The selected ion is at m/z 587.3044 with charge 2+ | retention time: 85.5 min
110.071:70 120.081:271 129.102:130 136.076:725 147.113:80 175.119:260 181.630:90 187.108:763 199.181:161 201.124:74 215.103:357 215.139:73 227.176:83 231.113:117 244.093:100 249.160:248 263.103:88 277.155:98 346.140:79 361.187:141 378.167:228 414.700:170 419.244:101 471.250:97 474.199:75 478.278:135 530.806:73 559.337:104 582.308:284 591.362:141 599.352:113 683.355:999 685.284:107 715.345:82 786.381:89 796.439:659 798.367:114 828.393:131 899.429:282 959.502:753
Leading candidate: DVYLTYMLR
How sure: 99%
Not ruled out: none in contention
PTMs: none; Theoretical neutral mass: 1172.5900 Da; Precursor error: +3.6 ppm; Explained intensity: 65%; Cleavages seen: 6 of 8; From protein: TraB domain containing (Trabd, G3I2V0); Protein positions: 259-267; Residues whose order the peaks leave open: D1-V2, M7-L8
Peak identities: y1 at 175.12 | y3 at 419.24 | y4 at 582.31 | y5 at 683.36 | y6 at 796.44 | y7 at 959.50 | b2 at 215.10 | b3 at 378.17 | y7-H2O++ at 471.25 | a2 at 187.11 | int(LT) at 215.14 | int(YL-CO) at 249.16 | int(YL) at 277.16 | immonium Y at 136.08

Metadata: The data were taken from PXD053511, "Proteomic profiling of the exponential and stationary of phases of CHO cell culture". Sample source (organism): Cricetulus griseus. Recorded for this sample: strain: CHO-K1GS (non-antibody producing); material: cell pellet; medium: CD FortiCHO with 4 mM L-glutamine; treatment: cycloheximide before harvest; dose: 100 µg/ml for 5 min; time: 96 h (exponential phase). The protease used was trypsin. Fragmentation was carried out by HCD, with Orbitrap Eclipse as the instrument.